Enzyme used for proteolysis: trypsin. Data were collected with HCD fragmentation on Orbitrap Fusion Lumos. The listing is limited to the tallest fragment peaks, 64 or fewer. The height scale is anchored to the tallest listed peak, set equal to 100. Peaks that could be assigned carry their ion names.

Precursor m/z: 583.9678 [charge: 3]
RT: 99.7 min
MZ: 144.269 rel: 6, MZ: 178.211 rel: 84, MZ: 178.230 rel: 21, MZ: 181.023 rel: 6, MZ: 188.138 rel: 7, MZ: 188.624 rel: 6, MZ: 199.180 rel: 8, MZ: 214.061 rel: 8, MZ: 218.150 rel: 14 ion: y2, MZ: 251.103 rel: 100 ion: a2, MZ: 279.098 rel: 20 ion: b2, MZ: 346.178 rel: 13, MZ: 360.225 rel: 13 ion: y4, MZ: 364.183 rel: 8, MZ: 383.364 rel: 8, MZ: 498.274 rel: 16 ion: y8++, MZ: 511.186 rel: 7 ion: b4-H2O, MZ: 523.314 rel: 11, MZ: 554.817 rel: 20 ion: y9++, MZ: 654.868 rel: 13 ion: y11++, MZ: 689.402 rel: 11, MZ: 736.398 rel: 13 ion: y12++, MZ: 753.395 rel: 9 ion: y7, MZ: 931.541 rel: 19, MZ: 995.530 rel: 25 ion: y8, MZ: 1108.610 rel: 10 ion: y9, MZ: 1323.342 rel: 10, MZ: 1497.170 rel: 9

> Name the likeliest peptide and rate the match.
{"DYYSLIK[GG]M[Oxidation]VFAAAK": "99%"}

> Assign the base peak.
The peak at m/z 251.103 is assigned to a2, which represents the first 2 residues (DY), charge 1+, minus CO.

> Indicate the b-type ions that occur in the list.
b2.

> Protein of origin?
E3 ubiquitin-protein ligase RNF213 (RNF213, Q63HN8), residues 2955 to 2968.

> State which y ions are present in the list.
y2, y4, y7, y8, y9, y11 and y12.